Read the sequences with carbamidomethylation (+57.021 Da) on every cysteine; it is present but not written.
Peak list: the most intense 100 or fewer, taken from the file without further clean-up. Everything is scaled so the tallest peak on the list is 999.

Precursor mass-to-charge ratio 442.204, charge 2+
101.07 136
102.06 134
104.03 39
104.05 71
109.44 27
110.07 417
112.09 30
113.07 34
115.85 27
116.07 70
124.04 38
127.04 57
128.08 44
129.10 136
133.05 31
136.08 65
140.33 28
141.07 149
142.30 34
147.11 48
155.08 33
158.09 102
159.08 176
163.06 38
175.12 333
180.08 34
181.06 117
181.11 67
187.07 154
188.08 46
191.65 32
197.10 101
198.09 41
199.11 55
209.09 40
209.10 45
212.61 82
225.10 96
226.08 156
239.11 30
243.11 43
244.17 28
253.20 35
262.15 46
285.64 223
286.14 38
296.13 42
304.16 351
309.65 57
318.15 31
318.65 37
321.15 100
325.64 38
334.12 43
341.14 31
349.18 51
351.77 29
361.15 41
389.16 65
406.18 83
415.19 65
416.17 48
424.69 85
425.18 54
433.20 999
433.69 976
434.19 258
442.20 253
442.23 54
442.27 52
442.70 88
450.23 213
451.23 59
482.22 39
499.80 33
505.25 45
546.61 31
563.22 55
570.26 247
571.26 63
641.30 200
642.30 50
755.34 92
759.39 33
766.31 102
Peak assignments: {"175.12": "y1 +R", "304.16": "y2 +E", "433.20": "y3 +E", "570.26": "y4 +H", "285.64": "y4^2+", "641.30": "y5 +A", "321.15": "y5^2+", "755.34": "y6 +N", "243.11": "b2 +QN", "158.09": "y1-NH3", "415.19": "y3-H2O", "416.17": "y3-NH3", "225.10": "b2-H2O", "226.08": "b2-NH3", "296.13": "b3-H2O", "563.22": "b5-NH3", "101.07": "a1", "433.69": "parent-NH3^2+", "442.20": "parent^2+", "181.11": "internal-AH-CO", "209.10": "internal-AH", "102.06": "immonium E", "110.07": "immonium H", "112.09": "immonium R-NH3", "286.14": "y4^2+ isotope", "434.19": "parent-NH3^2+ isotope", "442.70": "parent^2+ isotope", "571.26": "y4 isotope", "642.30": "y5 isotope"}
Shortlist:
  QNAHEER (prob. 0.99)
Matched intensity: 63%
Backbone bonds with an ion: 6 of 6
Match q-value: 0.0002
Observed mass: 882.393 Da

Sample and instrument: The sample was sourced from Brugia malayi. Recorded for this sample: material: whole worms; time: adult male; treatment: PNGase F deglycosylation in 18O water; extract: total tryptic peptides (no enrichment). Peptides were generated by digestion with trypsin. Measured on Q Exactive.